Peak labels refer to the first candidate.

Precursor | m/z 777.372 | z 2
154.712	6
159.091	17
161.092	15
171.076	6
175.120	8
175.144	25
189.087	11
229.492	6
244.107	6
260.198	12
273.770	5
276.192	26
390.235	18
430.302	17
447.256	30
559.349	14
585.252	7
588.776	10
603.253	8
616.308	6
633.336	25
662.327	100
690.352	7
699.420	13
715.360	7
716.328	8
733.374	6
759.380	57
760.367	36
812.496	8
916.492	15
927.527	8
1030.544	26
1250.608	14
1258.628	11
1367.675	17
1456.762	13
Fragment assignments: y2 at 260.198, y4 at 430.302, y5 at 559.349, y8 at 916.492, y9 at 1030.544, y11 at 1250.608, b2 at 189.087, b2-H2O at 171.076, a2 at 161.092
Peptide matches:
#1 TSDGYNDELEGILK	high
Modified residues: none; Chemical formula: C66H104N16O27; Theoretical neutral mass: 1552.7257 Da; Explained intensity: 21%; Bonds covered: 7 of 13; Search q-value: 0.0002; Observed mass: 1552.729 Da; Order not fixed by the main ion series: T1-S2, G4-Y5, D7-L9, G11-I12, L13-K14

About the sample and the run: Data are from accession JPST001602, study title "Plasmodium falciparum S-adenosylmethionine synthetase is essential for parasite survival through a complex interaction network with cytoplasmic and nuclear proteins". Sample conditions: organism: Plasmodium falciparum; strain: NF54; extract: streptavidin pull-down of biotinylated proteins; method: nanoLC-MS/MS Orbitrap Exploris 480 DDA positive mode. Protease: trypsin. Fragmentation | HCD.